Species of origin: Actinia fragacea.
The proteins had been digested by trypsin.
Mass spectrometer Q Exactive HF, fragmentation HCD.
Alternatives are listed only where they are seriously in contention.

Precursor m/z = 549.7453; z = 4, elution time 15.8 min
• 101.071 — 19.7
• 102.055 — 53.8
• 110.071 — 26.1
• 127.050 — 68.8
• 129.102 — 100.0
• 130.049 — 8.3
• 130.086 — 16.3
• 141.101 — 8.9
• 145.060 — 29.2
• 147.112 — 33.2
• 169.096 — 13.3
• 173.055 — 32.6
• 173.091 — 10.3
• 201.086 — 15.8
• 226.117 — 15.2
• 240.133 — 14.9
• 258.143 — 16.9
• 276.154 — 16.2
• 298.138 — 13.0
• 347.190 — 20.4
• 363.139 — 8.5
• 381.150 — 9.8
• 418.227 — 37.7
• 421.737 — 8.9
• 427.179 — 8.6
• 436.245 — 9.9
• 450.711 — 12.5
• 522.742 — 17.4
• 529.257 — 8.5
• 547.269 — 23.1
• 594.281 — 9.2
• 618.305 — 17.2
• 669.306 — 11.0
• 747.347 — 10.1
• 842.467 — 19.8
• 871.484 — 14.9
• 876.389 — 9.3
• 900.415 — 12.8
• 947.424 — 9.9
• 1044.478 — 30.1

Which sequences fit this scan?
- GDENHVEENKPAEEAEAAEK: 0.99

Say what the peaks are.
{"129.102": "y1-H2O", "102.055": "imm. E", "418.227": "y4", "147.112": "y1", "173.055": "b2", "1044.478": "y10", "145.060": "a2", "110.071": "imm. H", "547.269": "y5", "347.190": "y3", "522.742": "y10(2+)", "618.305": "y6", "258.143": "y2-H2O", "130.086": "y1-NH3", "276.154": "y2", "201.086": "internal AE", "169.096": "internal PA", "298.138": "internal PAE", "173.091": "internal AE-CO", "747.347": "y7", "947.424": "y9", "381.150": "internal ENH", "876.389": "y8", "594.281": "y16(3+)", "141.101": "internal PA-CO", "427.179": "internal PAEE", "529.257": "y5-H2O", "363.139": "internal ENH-H2O"}